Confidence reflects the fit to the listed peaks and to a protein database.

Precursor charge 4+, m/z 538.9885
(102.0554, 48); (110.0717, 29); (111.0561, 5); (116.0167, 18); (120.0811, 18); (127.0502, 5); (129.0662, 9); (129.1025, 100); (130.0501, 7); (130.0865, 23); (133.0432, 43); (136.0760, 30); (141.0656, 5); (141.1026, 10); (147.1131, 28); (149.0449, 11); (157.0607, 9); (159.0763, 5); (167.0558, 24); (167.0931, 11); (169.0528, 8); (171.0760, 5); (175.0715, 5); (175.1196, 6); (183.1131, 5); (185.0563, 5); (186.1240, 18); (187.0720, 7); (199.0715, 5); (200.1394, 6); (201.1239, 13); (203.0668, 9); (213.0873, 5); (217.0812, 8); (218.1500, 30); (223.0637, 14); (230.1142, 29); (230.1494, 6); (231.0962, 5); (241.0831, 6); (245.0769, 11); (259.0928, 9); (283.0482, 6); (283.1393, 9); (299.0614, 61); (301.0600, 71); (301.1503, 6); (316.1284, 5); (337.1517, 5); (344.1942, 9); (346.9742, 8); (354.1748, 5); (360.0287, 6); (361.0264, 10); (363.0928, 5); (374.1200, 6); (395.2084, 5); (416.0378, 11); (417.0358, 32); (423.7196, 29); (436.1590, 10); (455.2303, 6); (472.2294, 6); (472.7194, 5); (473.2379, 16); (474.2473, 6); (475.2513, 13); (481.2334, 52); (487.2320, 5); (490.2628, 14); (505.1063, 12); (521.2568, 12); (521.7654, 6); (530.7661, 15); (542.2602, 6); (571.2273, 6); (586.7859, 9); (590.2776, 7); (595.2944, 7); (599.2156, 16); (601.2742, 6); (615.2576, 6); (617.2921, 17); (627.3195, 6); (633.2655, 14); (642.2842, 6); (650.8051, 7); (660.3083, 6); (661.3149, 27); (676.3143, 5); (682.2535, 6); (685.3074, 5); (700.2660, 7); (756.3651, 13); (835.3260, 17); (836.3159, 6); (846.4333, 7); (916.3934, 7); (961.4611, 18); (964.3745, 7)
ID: KGTGEC[Carbamidomethyl]SDEEVDGKADGAEAK (confidence 99%)
Chemical formula: C84H137N25O39S | Monoisotopic mass: 2151.9226 Da | Error: +1.1 ppm | Share of listed intensity explained: 44% | Backbone bonds with an ion: 15 of 20 | Organism: Pteropus alecto | Neutral mass: 2151.925 Da | Stretches of unproven order: K1-G2, T3-G4, S7-D8, G17-E19
Fragment annotation:
- 102.06: Imm-E
- 129.10: y1-18
- 130.09: y1-17
- 133.04: Imm-C(cam)
- 147.11: y1
- 186.12: b2
- 200.14: y2-18
- 201.12: y2-17
- 218.15: y2
- 301.15: int DGK
- 344.19: b4
- 374.12: int DEE
- 395.21: y8^2
- 423.72: y9^2
- 455.23: b5-18
- 472.23: y10-18^2
- 472.72: y10-17^2
- 473.24: b5
- 475.25: y5
- 481.23: y10^2
- 521.77: y11-18^2
- 530.77: y11^2
- 590.28: y6
- 595.29: y12^2
- 615.26: b6-18
- 633.27: b6
- 650.81: y13-18^2
- 661.31: y7
- 835.33: b8
- 846.43: y9
- 961.46: y10
- 964.37: b9

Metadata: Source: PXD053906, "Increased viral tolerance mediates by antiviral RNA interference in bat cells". This one is from Pteropus alecto. PaKi cells infected with SINV-GFP (MOI 0.5, 24 h); lysates immunoprecipitated with J2 anti-dsRNA or IgG on Protein A/G beads, eluted in SDS buffer; nanoLC-MS/MS on Easy-nLC 1000 with Q Exactive; label-free intensity quantification. Sample conditions: strain: PaKi (bat kidney cell line); material: cell lysate immunoprecipitate; treatment: Sindbis virus (SINV-GFP) infection; dose: MOI 0.5; time: 24 h post infection; extract: J2 anti-dsRNA antibody pull-down. Proteolysis: trypsin. The measurements used Q Exactive HF as the mass spectrometer and HCD for fragmentation.